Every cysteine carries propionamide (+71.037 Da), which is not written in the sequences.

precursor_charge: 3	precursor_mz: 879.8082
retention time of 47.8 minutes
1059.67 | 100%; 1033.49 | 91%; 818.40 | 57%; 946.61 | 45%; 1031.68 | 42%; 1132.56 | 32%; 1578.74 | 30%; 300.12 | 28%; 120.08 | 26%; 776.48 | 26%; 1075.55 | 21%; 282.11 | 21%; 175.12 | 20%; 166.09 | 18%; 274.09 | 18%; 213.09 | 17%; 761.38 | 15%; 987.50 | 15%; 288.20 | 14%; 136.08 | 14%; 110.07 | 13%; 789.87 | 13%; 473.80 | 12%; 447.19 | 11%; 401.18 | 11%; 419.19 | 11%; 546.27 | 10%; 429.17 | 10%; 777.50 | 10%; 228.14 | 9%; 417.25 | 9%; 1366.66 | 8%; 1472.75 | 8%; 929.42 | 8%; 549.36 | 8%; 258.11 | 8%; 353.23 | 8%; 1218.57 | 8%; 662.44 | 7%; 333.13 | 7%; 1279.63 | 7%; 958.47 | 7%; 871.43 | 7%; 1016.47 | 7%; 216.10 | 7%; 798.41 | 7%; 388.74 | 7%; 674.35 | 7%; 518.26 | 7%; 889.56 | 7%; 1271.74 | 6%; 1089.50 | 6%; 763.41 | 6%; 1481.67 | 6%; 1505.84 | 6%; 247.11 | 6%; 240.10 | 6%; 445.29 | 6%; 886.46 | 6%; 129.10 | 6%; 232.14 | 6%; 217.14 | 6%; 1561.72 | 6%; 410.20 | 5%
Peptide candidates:
- RPVPVLNLGLPDSFVSQGSQEELR (99%)
PTMs: none | Elemental formula: C116H189N33O37 | Theoretical neutral mass: 2636.3922 Da | Precursor mass error: +4.0 ppm | Matched intensity: 69% | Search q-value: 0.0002
Identified fragments: 1059.67: b10 | 1033.49: y9 | 818.40: y7 | 1031.68: a10 | 1132.56: y10 | 1578.74: y14 | 300.12: internal PDS | 120.08: immonium F | 776.48: b7 | 282.11: internal PDS-H2O | 175.12: y1 | 213.09: internal PD | 761.38: y6 | 288.20: y2 | 789.87: y14++ | 473.80: b9++ | 447.19: internal PDSF | 228.14: internal LN | 417.25: y3 | 1366.66: y12 | 549.36: b5 | 258.11: internal QE | 353.23: b3 | 662.44: b6 | 1279.63: y11 | 1016.47: y9-NH3 | 216.10: internal SQ | 388.74: b7++ | 674.35: y5 | 889.56: b8 | 1271.74: b12 | 1505.84: b14 | 240.10: internal QE-H2O | 445.29: b8++ | 1561.72: y14-NH3

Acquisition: The proteins had been digested by trypsin. Note that the instrument was Q Exactive.